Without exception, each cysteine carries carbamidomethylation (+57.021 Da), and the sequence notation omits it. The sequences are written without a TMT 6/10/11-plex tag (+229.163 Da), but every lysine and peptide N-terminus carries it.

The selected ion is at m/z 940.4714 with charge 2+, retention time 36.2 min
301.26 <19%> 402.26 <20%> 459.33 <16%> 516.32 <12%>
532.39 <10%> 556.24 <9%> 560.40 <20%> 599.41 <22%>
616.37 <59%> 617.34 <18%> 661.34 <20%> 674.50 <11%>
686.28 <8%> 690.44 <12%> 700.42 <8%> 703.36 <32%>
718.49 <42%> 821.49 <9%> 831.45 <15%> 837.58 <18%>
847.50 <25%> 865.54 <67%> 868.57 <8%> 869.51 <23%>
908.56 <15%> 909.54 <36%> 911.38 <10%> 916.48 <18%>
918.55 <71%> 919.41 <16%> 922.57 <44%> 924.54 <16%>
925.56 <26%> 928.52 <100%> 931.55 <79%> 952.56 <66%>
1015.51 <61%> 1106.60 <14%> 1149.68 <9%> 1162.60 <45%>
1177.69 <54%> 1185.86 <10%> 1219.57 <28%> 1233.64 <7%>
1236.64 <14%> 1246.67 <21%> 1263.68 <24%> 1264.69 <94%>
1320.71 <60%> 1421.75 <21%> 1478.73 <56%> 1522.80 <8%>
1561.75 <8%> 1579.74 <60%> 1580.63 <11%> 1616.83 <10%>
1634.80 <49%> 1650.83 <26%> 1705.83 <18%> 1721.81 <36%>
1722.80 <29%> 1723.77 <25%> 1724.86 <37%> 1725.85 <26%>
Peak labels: 616.37 -> y6; 703.36 -> y7; 831.45 -> y9; 928.52 -> y10; 1015.51 -> y11; 1162.60 -> y12; 1263.68 -> y13; 1320.71 -> y14; 1421.75 -> y15; 1478.73 -> y16; 1579.74 -> y17; 301.26 -> b1; 402.26 -> b2; 459.33 -> b3; 560.40 -> b4; 718.49 -> b6; 865.54 -> b7; 952.56 -> b8; 1106.60 -> b10; 1177.69 -> b11; 1264.69 -> b12; 1634.80 -> b16; 1705.83 -> b17; 686.28 -> y7-17; 911.38 -> y10-17; 1561.75 -> y17-18; 599.41 -> b5-18; 700.42 -> b6-18; 847.50 -> b7-18; 1616.83 -> b16-18; 532.39 -> a4; 690.44 -> a6; 837.58 -> a7; 924.54 -> a8; 1149.68 -> a11; 1246.67 -> b12-18 or y13-17; 931.55 -> prec-18^2; 1580.63 -> y17 isotope
Proposed sequence: ATGTGTFSPGASPGSEAR
Assignment confidence: firm
PTMs: only the fixed ones
Monoisotopic mass: 1878.9275 Da
Bond coverage: 14 of 17
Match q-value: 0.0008
From protein: Serine/threonine-protein kinase N1 (PKN1, Q16512)
Location: 526-543
Precursor neutral mass: 1878.928 Da
Termini: one end was not made by the enzyme
Order not fixed by the main ion series: P13-E16

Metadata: Derived from Homo sapiens. Experimental condition: run type: fraction series; strain: Jurkat; material: cells; health: T-cell acute lymphoblastic leukemia cell line; time: 4 hours; tmt channels: vehicle (DMSO) x3, ALV1 1 µM, ALV2 1 µM; fraction: 23. Digestion was done with trypsin. Fragmentation was carried out by CID, with Orbitrap Fusion Lumos as the instrument. Expect fragment mass errors of up to 0.5 m/z.